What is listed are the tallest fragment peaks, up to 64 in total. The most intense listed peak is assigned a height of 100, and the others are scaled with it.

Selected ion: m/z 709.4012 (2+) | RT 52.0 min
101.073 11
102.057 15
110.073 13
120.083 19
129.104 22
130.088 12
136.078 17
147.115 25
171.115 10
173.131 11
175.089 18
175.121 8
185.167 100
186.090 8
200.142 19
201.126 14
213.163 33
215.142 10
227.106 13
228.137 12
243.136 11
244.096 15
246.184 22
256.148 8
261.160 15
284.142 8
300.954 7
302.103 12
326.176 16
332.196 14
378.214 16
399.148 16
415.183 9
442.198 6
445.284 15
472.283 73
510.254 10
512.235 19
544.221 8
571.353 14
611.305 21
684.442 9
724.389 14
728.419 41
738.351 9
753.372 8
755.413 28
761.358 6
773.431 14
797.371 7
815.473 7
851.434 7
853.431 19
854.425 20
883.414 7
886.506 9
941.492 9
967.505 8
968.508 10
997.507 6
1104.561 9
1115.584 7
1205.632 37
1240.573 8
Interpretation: VISGDSLW(+15.99)VIANK (prob. 35%)
Peak annotations:
129.10,y1-H2O
130.09,y1-NH3
147.12,y1
185.17,a2
213.16,b2
261.16,y2
332.20,y3
445.28,y4
1205.63,y11

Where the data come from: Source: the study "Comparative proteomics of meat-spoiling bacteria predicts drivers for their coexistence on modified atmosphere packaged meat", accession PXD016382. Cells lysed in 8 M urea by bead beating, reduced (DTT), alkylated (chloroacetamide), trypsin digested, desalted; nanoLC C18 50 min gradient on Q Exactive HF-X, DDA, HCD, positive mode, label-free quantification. Experimental condition: material: bacterial cells; medium: meat simulation medium; time: exponential growth phase. The digestion used trypsin. Instrument = Q Exactive HF-X; fragmentation = HCD.